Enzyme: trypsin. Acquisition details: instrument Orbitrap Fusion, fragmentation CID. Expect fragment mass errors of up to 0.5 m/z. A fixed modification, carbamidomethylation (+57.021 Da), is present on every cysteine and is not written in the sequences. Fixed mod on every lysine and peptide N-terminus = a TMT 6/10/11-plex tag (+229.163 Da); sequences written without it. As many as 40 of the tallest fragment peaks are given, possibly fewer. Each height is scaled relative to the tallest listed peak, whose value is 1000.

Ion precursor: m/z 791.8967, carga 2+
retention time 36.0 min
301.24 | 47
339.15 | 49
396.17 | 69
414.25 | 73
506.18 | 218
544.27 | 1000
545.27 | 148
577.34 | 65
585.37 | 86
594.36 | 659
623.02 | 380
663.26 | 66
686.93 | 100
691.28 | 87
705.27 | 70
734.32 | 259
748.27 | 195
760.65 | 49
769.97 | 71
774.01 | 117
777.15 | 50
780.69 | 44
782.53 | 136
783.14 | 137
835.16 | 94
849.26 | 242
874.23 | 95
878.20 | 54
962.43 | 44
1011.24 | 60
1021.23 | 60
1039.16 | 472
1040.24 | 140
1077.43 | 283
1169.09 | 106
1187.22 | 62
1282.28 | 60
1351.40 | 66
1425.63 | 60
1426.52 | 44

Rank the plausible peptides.
ALYQTGVDNCGR
Chance of being right: 0.99

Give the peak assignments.
b8: 1077.43
y4: 506.18
p-H2O^2: 782.53
y10: 1169.09
y10^2: 585.37
b2: 414.25
b4: 705.27
b2-H2O: 396.17
b10: 1351.40
b3: 577.34
y11: 1282.28
y8: 878.20
y7: 777.15
b1: 301.24
b7: 962.43

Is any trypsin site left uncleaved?
Missed cleavages: none.

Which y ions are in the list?
y4, y7, y8, y10 and y11.

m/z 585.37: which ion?
What appears at m/z 585.37 is y10^2, namely the last 10 residues (YQTGVDNCGR), charge 2+.

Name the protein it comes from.
Ganglioside-induced differentiation-associated protein 2 (GDAP2, Q9NXN4), residues 339 to 350.